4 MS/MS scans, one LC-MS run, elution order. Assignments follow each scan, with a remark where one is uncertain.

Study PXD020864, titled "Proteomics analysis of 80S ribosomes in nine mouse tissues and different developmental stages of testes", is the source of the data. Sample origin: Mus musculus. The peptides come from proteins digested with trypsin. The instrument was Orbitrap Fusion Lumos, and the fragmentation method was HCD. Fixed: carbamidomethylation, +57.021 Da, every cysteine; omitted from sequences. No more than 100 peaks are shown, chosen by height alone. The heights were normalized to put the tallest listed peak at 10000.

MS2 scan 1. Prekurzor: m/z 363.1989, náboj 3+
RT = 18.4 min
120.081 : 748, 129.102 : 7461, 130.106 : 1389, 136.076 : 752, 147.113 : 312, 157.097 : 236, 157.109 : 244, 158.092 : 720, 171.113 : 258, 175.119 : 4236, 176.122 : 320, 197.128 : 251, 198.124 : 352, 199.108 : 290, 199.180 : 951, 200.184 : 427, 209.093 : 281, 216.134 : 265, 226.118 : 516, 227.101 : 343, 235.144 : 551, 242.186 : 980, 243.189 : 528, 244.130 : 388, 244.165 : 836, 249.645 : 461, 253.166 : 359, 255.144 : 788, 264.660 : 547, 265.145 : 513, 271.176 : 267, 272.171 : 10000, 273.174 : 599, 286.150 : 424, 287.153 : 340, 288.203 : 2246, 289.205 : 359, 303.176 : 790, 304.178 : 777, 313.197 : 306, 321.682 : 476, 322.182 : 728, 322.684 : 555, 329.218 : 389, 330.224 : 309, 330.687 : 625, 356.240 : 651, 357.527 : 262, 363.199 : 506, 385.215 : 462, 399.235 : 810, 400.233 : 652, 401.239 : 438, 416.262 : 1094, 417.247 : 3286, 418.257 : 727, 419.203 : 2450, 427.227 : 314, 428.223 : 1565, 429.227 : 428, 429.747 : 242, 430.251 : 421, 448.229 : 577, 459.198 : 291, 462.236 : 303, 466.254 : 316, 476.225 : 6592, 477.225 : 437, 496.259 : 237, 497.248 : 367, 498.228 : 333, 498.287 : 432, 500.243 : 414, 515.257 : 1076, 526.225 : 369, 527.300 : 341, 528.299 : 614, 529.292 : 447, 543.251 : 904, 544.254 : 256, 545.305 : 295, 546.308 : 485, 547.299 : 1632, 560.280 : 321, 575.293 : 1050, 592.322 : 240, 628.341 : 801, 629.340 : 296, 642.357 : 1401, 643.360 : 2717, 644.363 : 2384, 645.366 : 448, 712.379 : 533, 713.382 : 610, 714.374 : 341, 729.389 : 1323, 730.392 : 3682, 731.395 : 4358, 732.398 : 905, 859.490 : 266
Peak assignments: y1 +R = 175.119, y2 +L = 288.203, y3 +E = 417.247, y5²⁺ +DK = 330.687, y7²⁺ +RD = 466.254, b1 +[+43.0058]-L = 157.097, b2 +R = 313.197, b3 +D = 428.223, b4 +D = 543.251, y1-H2O = 157.109, y1-NH3 = 158.092, y2-NH3 = 271.176, y3-H2O = 399.235, y4-NH3²⁺ = 264.660, y5-H2O = 642.357, y5-H2O²⁺ = 321.682, b4-NH3 = 526.225, a1 = 129.102, a3 = 400.233, a4 = 515.257, precursor-NH3³⁺ = 357.527, precursor³⁺ = 363.199, a1+i = 130.106, y1+i = 176.122, y2+i = 289.205, b3+i = 429.227, b4+i = 544.254
Rank 1: [+43.0058]-LRDDKELR
ID confidence: 85%
Alternative assignments: another sequence or form (confidence 15%)
Modifications: carbamylation on the N-terminus; Mass error: -3.0 ppm; Explained intensity: 32%; From protein: Fumarylacetoacetase (Fah, P35505); Measured neutral mass: 1086.575 Da

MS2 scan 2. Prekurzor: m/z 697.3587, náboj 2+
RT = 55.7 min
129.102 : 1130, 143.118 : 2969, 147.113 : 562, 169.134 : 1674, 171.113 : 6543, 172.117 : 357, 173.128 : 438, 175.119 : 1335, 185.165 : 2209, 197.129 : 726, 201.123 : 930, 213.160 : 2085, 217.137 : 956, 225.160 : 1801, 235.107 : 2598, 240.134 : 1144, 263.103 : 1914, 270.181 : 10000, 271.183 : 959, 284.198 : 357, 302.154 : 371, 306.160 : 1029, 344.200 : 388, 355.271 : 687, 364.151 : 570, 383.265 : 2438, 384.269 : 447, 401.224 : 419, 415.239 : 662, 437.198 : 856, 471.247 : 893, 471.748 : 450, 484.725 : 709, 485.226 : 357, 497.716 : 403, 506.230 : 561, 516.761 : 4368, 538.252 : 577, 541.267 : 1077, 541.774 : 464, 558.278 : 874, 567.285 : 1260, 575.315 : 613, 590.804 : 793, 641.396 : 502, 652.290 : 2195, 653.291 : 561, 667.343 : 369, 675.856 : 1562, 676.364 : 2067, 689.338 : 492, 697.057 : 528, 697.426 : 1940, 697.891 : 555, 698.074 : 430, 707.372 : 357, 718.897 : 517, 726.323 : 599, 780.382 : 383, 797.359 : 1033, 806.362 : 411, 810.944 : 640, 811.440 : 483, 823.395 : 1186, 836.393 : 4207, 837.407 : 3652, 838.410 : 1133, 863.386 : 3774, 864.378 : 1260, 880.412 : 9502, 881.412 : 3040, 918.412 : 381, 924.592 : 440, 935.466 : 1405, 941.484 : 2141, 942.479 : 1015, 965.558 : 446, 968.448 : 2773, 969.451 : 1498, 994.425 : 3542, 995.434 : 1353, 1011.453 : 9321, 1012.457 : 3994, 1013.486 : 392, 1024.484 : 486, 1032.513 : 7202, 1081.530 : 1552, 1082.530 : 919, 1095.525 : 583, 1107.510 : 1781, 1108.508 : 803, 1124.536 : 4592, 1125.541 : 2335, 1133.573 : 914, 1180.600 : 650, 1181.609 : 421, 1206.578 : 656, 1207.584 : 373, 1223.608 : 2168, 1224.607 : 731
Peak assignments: y1 +R = 175.119, y2 +M = 306.160, y3 +M = 437.198, y4 +T = 538.252, y5 +N = 652.290, y6 +K[+43.0058] = 823.395, y7 +G = 880.412, y8 +M = 1011.453, y8²⁺ = 506.230, y9 +L = 1124.536, y10 +V = 1223.608, b2 +AV = 171.113, b3 +V = 270.181, b4 +L = 383.265, y6-NH3 = 806.362, y7-NH3 = 863.386, y8-NH3 = 994.425, y8-NH3²⁺ = 497.716, y9-NH3 = 1107.510, y10-NH3 = 1206.578, a2 = 143.118, a4 = 355.271, int(VL-CO) = 185.165, int(VL) = 213.160, int(LMG) = 302.154, int(VLM) = 344.200, int(VLMG) = 401.224, b2+i = 172.117, b3+i = 271.183, b4+i = 384.269, y5+i = 653.291, y7+i = 881.412, y8-NH3+i = 995.434, y8+i = 1012.457, y9-NH3+i = 1108.508, y9+i = 1125.541, y10-NH3+i = 1207.584, y10+i = 1224.607
Rank 1: AVVLMGK[+43.0058]NTMMR
ID confidence: 90%
Alternative assignments: none found
Modifications: carbamylation on K7; Mass error: -0.8 ppm; Explained intensity: 54%; From protein: Large ribosomal subunit protein uL10 (Rplp0, P14869); Measured neutral mass: 1392.703 Da

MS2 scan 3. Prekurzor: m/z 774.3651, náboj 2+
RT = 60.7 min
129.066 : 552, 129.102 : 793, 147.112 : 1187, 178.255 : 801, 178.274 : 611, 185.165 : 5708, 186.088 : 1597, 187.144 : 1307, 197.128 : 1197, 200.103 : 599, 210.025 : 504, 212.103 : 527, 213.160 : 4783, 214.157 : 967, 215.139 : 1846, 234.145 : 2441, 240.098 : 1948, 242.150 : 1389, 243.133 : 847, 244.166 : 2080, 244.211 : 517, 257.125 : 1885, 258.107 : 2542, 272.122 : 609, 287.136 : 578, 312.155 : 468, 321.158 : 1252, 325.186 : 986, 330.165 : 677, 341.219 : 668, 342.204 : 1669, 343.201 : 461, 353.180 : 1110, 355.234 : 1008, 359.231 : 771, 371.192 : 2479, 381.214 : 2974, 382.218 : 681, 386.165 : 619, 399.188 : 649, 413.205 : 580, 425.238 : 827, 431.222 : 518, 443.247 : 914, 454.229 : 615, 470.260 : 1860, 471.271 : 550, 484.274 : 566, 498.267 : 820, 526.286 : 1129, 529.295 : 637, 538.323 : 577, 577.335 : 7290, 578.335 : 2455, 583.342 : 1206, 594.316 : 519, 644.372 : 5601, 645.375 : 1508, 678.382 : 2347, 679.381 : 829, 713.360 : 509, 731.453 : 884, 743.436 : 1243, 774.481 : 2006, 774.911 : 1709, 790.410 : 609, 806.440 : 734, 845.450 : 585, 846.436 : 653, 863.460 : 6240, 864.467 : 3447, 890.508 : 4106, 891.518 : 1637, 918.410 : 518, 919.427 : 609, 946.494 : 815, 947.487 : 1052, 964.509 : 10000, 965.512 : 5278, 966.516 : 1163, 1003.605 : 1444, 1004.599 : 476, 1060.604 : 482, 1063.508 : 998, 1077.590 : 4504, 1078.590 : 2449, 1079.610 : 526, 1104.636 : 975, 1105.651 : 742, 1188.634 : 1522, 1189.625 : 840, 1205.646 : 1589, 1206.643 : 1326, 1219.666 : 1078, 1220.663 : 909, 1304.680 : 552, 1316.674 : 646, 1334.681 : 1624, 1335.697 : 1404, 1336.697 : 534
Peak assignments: y1 +K = 147.112, y2 +P = 244.166, y5 +GLD = 529.295, y9 = 1063.508, b2 +[+43.0058]-AA = 186.088, b3 +A = 257.125, b4 +E = 386.165, y1-H2O = 129.102
Rank 1: [+43.0058]-AAAEVNQEYGLDPK
ID confidence: 40%
Alternative assignments: another sequence or form (confidence 60%)
Measured neutral mass: 1546.716 Da

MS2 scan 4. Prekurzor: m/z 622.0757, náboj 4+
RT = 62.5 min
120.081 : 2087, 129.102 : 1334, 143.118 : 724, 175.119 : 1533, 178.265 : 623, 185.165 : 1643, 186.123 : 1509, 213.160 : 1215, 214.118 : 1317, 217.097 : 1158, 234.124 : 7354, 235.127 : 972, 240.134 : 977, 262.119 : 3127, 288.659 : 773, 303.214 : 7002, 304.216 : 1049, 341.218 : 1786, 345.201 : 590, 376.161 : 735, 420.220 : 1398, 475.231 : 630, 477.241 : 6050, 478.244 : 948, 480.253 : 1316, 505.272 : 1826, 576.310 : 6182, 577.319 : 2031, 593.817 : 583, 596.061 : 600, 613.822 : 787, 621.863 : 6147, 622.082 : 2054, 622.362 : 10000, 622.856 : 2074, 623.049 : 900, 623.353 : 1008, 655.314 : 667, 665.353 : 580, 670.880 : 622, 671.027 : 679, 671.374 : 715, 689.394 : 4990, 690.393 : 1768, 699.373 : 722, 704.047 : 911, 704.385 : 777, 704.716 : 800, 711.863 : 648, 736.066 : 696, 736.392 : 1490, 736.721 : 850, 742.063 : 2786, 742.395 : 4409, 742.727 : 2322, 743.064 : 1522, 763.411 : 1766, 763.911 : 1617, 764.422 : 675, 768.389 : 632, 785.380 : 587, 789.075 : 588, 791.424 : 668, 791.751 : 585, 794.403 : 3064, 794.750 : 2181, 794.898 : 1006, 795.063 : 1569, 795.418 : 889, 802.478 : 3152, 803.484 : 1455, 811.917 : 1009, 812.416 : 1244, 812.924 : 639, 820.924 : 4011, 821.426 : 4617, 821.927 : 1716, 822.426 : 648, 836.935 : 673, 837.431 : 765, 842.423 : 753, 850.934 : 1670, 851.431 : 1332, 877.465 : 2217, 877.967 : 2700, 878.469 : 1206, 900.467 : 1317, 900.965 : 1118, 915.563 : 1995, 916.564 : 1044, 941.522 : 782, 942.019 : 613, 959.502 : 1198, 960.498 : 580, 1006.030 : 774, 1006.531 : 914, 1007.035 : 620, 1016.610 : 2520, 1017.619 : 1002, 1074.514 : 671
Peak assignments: y1 +R = 175.119, y2 +K = 303.214, y4 +SD = 505.272, y5 +A = 576.310, y5²⁺ = 288.659, y6 +L = 689.394, y6²⁺ = 345.201, y7 +I = 802.478, y8 +I = 915.563, y9 +T = 1016.610, y13²⁺ = 763.411, y14²⁺ +N[+0.9840] = 820.924, y15²⁺ +I = 877.465, y16²⁺ +K = 941.522, y17²⁺ +E = 1006.030, y17³⁺ = 671.027, y18³⁺ +V = 704.047, y19³⁺ +N = 742.063, b2 +NF = 262.119, b3 +N = 376.161, b4 +V = 475.231, y14-H2O²⁺ = 811.917, y14-NH3²⁺ = 812.416, a2 = 234.124, int(NV-CO) = 186.123, int(NV) = 214.118, immonium F = 120.081, a2+i = 235.127, y2+i = 304.216, y6+i = 690.393, y18³⁺+i = 704.385, y18³⁺+2i = 704.716, y19³⁺+i = 742.395, y19³⁺+2i = 742.727, y19³⁺+3i = 743.064, y13²⁺+i = 763.911, y7+i = 803.484, y14-NH3²⁺+i = 812.924, y14²⁺+i = 821.426, y14²⁺+2i = 821.927, y14²⁺+3i = 822.426, y15²⁺+i = 877.967, y15²⁺+2i = 878.469, y8+i = 916.564, y16²⁺+i = 942.019, y17²⁺+i = 1006.531, y17²⁺+2i = 1007.035, y9+i = 1017.619
Rank 1: NFNVEKIN[+0.9840]GEWHTIILASDKR
ID confidence: 98%
Alternative assignments: none found
Modifications: deamidation on N8; Mass error: -1.0 ppm; Explained intensity: 56%; Measured neutral mass: 2484.274 Da